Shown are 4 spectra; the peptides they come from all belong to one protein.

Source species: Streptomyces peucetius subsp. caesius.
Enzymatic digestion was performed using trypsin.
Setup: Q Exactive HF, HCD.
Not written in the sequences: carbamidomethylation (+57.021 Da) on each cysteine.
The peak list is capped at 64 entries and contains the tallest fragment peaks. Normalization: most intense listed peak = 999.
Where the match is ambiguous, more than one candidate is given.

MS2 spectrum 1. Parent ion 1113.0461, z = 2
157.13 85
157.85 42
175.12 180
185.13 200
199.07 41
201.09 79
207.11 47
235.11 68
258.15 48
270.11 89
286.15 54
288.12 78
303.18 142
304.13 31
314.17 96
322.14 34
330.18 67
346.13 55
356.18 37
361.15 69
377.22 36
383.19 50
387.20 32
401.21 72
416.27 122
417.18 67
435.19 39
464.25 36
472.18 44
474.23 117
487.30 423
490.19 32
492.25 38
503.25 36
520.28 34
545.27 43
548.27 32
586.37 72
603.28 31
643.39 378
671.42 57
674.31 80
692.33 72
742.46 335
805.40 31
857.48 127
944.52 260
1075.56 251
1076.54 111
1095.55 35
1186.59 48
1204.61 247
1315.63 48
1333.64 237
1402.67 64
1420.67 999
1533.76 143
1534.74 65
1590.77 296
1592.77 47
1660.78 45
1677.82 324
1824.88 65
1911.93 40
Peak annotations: y13 1420.67 | y4 487.30 | y6 643.39 | y7 742.46 | y16 1677.82 | y15 1590.77 | y9 944.52 | y10 1075.56 | y11 1204.61 | y12 1333.64 | b2 185.13 | y1 175.12 | y14 1533.76 | y2 303.18 | y8 857.48 | y3 416.27 | b3 314.17 | internal AES-H2O 270.11 | a2 157.13 | b7-H2O 674.31 | internal AE 201.09 | internal AES 288.12 | b7 692.33 | y5 586.37 | internal SF 235.11 | y17 1824.88 | y13-H2O 1402.67 | y2-NH3 286.15 | b4-H2O 383.19 | y12-H2O 1315.63 | y11-H2O 1186.59 | internal SGI 258.15 | internal SF-CO 207.11 | y16-NH3 1660.78 | internal AESF 435.19 | a5 520.28 | internal SFS 322.14 | b5 548.27 | b8 805.40 | internal SFS-H2O 304.13
Top candidate: IAESFSGISEEMSDVGVAIQR (prob. 99%)

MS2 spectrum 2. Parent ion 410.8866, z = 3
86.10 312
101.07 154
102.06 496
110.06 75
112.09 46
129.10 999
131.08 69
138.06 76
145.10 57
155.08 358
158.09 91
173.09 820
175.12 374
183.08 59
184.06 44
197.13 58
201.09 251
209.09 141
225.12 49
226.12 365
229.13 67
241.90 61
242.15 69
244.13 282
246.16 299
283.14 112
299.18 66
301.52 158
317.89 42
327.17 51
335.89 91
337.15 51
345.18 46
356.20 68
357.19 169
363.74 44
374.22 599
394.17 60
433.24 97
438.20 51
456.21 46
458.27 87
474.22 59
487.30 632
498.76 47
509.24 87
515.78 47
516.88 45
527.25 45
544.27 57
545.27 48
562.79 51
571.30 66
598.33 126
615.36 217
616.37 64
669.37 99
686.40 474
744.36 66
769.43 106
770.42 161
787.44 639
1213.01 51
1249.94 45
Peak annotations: a2 173.09 | y7 787.44 | y4 487.30 | y3 374.22 | imm. E 102.06 | y6 686.40 | y1 175.12 | imm. L/I 86.10 | y2 246.16 | internal DK 244.13 | b2 201.09 | y5 615.36 | y3-NH3 357.19 | y7-NH3 770.42 | imm. Q 101.07 | y5-NH3 598.33 | y7-H2O 769.43 | y6-NH3 669.37 | y1-NH3 158.09 | y8++ 458.27 | internal QL 242.15 | y3-H2O 356.20 | y2-NH3 229.13 | y10-H2O++ 571.30 | b7 744.36 | internal EDKT 474.22 | b2-H2O 183.08 | internal DKT-H2O 327.17 | y9++ 515.78 | internal DKT 345.18 | imm. R-NH3 112.09 | b5-H2O 527.25
Top candidate: AEDKTAQLQAR (prob. 99%)

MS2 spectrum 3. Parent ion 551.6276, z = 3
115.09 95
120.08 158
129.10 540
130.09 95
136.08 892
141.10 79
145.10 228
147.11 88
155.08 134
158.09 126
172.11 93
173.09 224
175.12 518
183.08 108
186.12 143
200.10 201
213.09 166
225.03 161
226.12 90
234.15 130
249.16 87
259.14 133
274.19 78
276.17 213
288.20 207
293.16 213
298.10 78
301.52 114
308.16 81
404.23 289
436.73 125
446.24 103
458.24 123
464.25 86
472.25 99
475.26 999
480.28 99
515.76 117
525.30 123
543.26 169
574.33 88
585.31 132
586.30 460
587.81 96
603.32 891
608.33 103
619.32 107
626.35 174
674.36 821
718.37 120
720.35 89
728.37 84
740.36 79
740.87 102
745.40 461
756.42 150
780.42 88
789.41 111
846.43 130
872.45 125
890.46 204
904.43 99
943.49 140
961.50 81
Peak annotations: y4 475.26 | imm. Y 136.08 | y5 603.32 | y6 674.36 | y1 175.12 | y7 745.40 | y5-NH3 586.30 | y3 404.23 | internal AT-CO 145.10 | internal AT 173.09 | y2 276.17 | y5-H2O++ 293.16 | b8-H2O 890.46 | internal AQ 200.10 | b6-H2O 626.35 | b2-H2O 213.09 | internal AT-H2O 155.08 | y2-NH3 259.14 | y5-H2O 585.31 | y1-NH3 158.09 | y4-NH3 458.24 | b5-H2O 525.30 | b7-H2O 789.41 | internal AQ-CO 172.11 | internal KATY 464.25 | y7-NH3 728.37 | b9-H2O 961.50
Top candidate: ETIKATYTAAQAQTR (prob. 99%)

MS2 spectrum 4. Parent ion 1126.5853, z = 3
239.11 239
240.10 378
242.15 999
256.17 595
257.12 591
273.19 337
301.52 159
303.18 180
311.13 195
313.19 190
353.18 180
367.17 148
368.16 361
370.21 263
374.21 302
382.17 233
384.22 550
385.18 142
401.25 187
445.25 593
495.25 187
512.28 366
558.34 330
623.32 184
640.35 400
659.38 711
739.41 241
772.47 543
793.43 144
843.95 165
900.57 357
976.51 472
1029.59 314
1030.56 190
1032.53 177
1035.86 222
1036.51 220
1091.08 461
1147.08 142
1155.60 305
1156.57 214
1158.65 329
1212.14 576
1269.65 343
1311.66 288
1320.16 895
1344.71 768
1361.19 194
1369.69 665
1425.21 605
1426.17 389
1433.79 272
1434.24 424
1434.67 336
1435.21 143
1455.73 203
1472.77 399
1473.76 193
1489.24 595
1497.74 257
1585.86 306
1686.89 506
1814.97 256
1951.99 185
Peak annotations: internal LQ 242.15 | y23++ 1320.16 | y12 1344.71 | y6 659.38 | y24++ 1369.69 | y25-NH3++ 1425.21 | y26-NH3++ 1489.24 | b3 256.17 | y4 445.25 | internal QQ 257.12 | y21++ 1212.14 | b4 384.22 | y7 772.47 | y15 1686.89 | y17++ 976.51 | y19++ 1091.08 | b6 640.35 | y13 1472.77 | b5 512.28 | y8 900.57 | y22++ 1269.65 | y5 558.34 | y10 1158.65 | y9 1029.59 | y14 1585.86 | y20++ 1155.60 | y3 374.21 | y23-NH3++ 1311.66 | internal LQQ 370.21 | y26++ 1497.74 | y16 1814.97 | b7 739.41 | y13-NH3 1455.73 | y24-NH3++ 1361.19 | internal ALQ 313.19 | b5-NH3 495.25 | y17 1951.99 | b6-NH3 623.32 | y2 303.18 | y15++ 843.95 | internal TQH 367.17 | y14++ 793.43 | internal QQQ 385.18 | y20-NH3++ 1147.08
Top candidate: AALQQQVTDLETQHQTLQGEEEKLTLAAQR (prob. 99%)

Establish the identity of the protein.
PspA/IM30 family protein (OGH68_09520, A0ABY6I4D9).

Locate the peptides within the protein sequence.
AALQQQVTDLETQHQTLQGEEEKLTLAAQR (92-121), ETIKATYTAAQAQTR (134-148), IAESFSGISEEMSDVGVAIQR (149-169), AEDKTAQLQAR (170-180).

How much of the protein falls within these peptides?
77 of its 261 residues (30%).